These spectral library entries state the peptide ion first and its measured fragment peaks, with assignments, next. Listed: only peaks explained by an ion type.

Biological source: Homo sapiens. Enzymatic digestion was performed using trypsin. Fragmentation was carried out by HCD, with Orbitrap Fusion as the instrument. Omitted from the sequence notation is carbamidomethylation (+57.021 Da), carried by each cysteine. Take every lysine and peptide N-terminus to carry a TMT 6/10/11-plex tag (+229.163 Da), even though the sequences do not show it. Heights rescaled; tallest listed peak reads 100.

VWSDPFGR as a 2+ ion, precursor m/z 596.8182
120.081 / 4 (F immonium)
158.092 / 7 (y1-NH3)
159.091 / 20 (W immonium)
175.118 / 16 (y1)
215.113 / 4 (y2-NH3)
217.133 / 12 (internal PF-CO)
230.169 / 49 (whole tag)
232.140 / 4 (y2)
245.127 / 8 (internal PF)
301.243 / 15 (a1)
302.150 / 5 (internal PFG)
329.238 / 19 (b1)
362.182 / 5 (y3-NH3)
458.249 / 6 (y4-H2O)
459.236 / 12 (y4-NH3)
476.260 / 100 (y4)
487.322 / 2 (a2)
515.317 / 5 (b2)
602.347 / 6 (b3)
699.358 / 2 (b4-H2O)
717.375 / 50 (b4)
814.422 / 2 (b5)
864.400 / 5 (y7)
P(correct): 99%

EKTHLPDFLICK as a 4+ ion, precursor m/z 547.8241
120.080 / 29 (F immonium)
133.043 / 5 (C(cam) immonium)
185.092 / 4 (internal PD-CO)
213.087 / 27 (internal PD)
230.169 / 28 (whole tag)
268.656 / 8 (y2^2+)
318.862 / 5 (b4^3+)
326.170 / 3 (internal LPD)
331.217 / 2 (a1)
360.156 / 10 (internal PDF)
376.275 / 34 (y1)
409.262 / 8 (b3^2+)
427.251 / 26 (b7^3+)
468.786 / 2 (b4-H2O^2+)
476.278 / 2 (b8^3+)
477.791 / 100 (b4^2+)
534.333 / 65 (b5^2+)
536.305 / 82 (y2)
640.373 / 72 (b7^2+)
649.388 / 35 (y3)
713.907 / 12 (b8^2+)
762.468 / 5 (y4)
817.517 / 3 (b3)
936.573 / 2 (b4-H2O)
954.574 / 6 (b4)
1067.652 / 4 (b5)
P(correct): 99%

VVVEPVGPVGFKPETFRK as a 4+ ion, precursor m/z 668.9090
120.081 / 28 (F immonium)
155.081 / 10 (internal GP)
169.133 / 24 (internal PV-CO)
197.128 / 8 (internal PV)
227.102 / 6 (internal EP)
230.170 / 95 (whole tag)
254.149 / 10 (internal PVG)
301.244 / 12 (a1)
329.238 / 21 (b1)
376.275 / 87 (y1)
390.750 / 7 (y4^2+)
428.307 / 32 (b2)
527.375 / 40 (b3)
588.686 / 20 (y11^3+)
607.697 / 32 (y12^3+)
656.418 / 100 (b4)
673.077 / 9 (y14^3+)
753.476 / 7 (b5)
775.961 / 7 (y9-NH3^2+)
776.468 / 8 (y9-NH3^2+ iso1)
784.471 / 23 (y9^2+)
852.547 / 10 (b6)
902.537 / 7 (y12-NH3^2+)
909.562 / 12 (b7)
911.043 / 43 (y12^2+)
960.568 / 7 (y13^2+)
1006.585 / 15 (y6)
1009.101 / 10 (y14^2+)
P(correct): 99%